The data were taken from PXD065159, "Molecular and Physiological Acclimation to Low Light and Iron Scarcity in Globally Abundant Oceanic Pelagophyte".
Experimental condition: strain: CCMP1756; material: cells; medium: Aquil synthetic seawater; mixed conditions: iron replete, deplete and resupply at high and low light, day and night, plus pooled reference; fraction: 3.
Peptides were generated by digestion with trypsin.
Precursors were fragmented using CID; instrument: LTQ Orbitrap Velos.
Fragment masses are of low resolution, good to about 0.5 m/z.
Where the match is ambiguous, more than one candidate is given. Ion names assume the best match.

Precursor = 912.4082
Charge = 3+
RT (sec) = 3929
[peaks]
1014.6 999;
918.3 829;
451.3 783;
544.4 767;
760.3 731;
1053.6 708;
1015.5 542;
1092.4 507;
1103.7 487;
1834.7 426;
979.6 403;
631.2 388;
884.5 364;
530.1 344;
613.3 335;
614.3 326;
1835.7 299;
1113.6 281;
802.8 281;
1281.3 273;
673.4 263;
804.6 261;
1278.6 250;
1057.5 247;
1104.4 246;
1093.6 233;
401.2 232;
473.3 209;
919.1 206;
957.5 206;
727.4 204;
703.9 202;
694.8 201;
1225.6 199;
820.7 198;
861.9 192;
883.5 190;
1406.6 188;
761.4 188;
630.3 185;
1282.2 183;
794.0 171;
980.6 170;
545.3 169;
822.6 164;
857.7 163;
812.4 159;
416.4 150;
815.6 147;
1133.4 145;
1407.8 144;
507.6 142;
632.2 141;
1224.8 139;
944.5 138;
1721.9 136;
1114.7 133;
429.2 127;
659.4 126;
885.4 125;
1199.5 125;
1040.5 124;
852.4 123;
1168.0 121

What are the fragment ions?
1014.6 = y9, 918.3 = b18^2+, 451.3 = y8^2+, 544.4 = y5, 760.3 = b7-18, 1015.5 = y9 isotope, 1092.4 = b10, 1103.7 = y21^2+, 1834.7 = b18, 979.6 = y19^2+, 631.2 = b6, 884.5 = y8-17, 530.1 = b5, 613.3 = b6-18, 1835.7 = b18 isotope, 1113.6 = y10, 802.8 = b16-18^2+, 1281.3 = b25^2+, 673.4 = y6, 804.6 = y7, 1278.6 = b12, 401.2 = b4, 473.3 = y4, 957.5 = b19-18^2+, 703.9 = b14^2+, 694.8 = b14-18^2+, 1225.6 = y23^2+, 883.5 = y8-18, 1406.6 = b14, 761.4 = b7-18 isotope, 545.3 = y5 isotope, 822.6 = y16^2+, 416.4 = y3, 1407.8 = b14 isotope, 632.2 = b6 isotope, 1114.7 = y10 isotope, 659.4 = b13-18^2+, 885.4 = y8-17 isotope, 852.4 = b17-18^2+, 1168.0 = y22^2+

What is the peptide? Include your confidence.
[Acetyl]-GDADETFENADAGASEVIPMEAGQIR, 99%

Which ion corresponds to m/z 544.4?
m/z 544.4 is due to y5, that is, the last 5 residues (AGQIR), charge 1+.

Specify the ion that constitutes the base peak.
The peak at m/z 1014.6 belongs to y9, i.e. the last 9 residues (IPMEAGQIR), charge 1+.